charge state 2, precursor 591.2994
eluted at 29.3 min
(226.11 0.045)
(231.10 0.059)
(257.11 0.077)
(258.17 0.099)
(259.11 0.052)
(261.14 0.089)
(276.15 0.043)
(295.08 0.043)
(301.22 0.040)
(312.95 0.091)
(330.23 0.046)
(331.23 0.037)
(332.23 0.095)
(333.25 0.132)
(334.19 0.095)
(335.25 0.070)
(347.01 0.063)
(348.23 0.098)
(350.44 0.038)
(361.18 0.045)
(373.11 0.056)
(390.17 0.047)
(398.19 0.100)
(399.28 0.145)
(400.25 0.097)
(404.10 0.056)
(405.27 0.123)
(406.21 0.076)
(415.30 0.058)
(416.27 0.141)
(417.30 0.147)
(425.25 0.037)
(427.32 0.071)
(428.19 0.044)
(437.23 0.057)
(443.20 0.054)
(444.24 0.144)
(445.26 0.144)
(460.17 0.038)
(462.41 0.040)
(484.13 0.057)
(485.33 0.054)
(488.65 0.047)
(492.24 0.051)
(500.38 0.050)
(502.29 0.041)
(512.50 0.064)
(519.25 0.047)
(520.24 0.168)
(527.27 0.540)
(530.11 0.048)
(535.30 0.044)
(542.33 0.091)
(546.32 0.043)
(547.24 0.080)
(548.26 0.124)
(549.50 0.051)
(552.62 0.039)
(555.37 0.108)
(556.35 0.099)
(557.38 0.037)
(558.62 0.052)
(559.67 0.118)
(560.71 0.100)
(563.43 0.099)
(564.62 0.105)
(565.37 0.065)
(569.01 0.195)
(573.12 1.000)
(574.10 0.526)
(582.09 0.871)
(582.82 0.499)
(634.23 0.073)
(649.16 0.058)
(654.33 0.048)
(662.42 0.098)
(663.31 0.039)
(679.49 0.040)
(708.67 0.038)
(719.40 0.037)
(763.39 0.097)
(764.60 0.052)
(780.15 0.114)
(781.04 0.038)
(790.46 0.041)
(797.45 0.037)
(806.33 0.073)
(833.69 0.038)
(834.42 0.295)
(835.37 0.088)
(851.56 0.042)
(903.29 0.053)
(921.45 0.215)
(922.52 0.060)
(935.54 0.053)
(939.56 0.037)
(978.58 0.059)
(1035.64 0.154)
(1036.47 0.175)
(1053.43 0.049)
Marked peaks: 261.14 y2, 348.23 y3, 520.24 y5, 797.45 y7, 399.28 y7(2+), 548.26 b4, 662.42 b5, 763.39 b6, 834.42 b7, 921.45 b8, 330.23 y3-H2O, 502.29 y5-H2O, 582.09 precursor-H2O(2+), 663.31 b5 iso1, 835.37 b7 iso1, 922.52 b8 iso1
Proposed peptides:
#1 RLS[+27.9949]YNTASNK, possible
#2 [+27.9949]-RLSYNTASNK, unlikely
Positional isomers that this scan does not fully resolve.

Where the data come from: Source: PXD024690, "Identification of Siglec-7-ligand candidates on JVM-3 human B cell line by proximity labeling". Sample from Homo sapiens. Experimental condition: strain: JVM-3; material: cells; treatment: Siglec-7(R124A)-Fc binding-deficient control bait; extract: streptavidin pull-down of proximity-biotinylated proteins. Proteins were cut into peptides with trypsin. Instrument: LTQ Orbitrap Elite; fragmentation: CID. The fragment scans are low resolution (about ±0.5 m/z).